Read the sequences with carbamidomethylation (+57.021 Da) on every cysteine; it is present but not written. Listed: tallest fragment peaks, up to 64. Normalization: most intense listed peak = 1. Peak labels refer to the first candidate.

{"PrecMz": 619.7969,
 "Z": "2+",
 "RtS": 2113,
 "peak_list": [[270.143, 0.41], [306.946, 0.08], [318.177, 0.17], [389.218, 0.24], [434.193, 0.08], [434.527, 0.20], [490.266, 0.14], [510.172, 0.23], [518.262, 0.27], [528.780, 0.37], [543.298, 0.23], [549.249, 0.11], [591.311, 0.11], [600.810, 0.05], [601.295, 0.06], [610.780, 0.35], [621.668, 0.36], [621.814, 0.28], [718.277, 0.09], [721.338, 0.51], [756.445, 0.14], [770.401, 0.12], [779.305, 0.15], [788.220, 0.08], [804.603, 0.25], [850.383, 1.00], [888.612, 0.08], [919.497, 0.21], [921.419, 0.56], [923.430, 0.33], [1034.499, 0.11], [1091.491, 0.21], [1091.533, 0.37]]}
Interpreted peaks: 549.25 is y_5 | 721.34 is y_7 +TA | 850.38 is y_8 +E | 921.42 is y_9 +A | 1034.50 is y_10 +I | 1091.53 is y_11 +G | 318.18 is b_3 +FGI | 389.22 is b_4 +A | 518.26 is b_5 +E | 601.30 is b_6-18 | 490.27 is a_5
Proposed peptides:
1) FGIAETADEASK (99%)
Mods: none
Molecular formula: C53H83N13O21
Calculated mass: 1237.5826 Da
Error: -2.7 ppm
Explained intensity: 44%
Bonds covered: 6 of 11
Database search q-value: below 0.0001
Organism: Flavobacterium johnsoniae
Observed mass: 1237.579 Da
Stretches of unproven order: T6-A7, D8-K12

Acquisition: Sample source (organism): Flavobacterium johnsoniae. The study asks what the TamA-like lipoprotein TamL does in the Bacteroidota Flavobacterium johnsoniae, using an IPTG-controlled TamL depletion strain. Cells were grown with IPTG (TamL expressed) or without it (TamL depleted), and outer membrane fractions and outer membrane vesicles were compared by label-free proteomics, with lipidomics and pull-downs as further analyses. Sample conditions: medium: CYE medium. Peptides were generated by digestion with trypsin. The instrument in this experiment was timsTOF Pro.